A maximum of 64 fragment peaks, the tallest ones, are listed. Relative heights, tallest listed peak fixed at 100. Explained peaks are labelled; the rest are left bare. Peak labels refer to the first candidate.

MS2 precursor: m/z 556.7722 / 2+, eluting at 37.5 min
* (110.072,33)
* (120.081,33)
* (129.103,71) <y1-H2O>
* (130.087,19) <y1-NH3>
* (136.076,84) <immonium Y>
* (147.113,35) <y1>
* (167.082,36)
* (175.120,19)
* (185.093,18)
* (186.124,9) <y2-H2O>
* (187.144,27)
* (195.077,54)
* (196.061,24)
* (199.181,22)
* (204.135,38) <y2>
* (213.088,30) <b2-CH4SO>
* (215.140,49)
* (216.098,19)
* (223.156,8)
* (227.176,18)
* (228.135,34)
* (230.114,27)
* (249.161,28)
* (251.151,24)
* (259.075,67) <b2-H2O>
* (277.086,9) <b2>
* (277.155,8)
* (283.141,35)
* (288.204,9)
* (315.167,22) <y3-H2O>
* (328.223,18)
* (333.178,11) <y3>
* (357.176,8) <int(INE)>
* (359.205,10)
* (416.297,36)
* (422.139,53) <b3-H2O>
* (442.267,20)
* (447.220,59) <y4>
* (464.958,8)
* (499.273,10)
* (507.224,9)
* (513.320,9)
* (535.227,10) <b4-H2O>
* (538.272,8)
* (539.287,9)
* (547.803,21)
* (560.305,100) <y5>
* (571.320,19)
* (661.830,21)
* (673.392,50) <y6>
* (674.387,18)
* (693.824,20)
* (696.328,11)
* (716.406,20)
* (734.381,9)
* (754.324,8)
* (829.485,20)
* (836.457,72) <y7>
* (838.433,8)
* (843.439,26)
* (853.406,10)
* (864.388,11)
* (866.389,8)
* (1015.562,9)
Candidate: EM[Oxidation]YIINEGK
Confidence: 99%
Mods: oxidation on M2; Precursor error: +7.1 ppm; Explained intensity: 45%; Protein: Cyclic nucleotide-gated channel alpha-3 (CNGA3, Q16281); Precursor neutral mass: 1111.530 Da; Order taken from the database: E1-M2

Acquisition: Source organism: Homo sapiens. Protease for the digest: trypsin. Tandem mass spectra were obtained by HCD.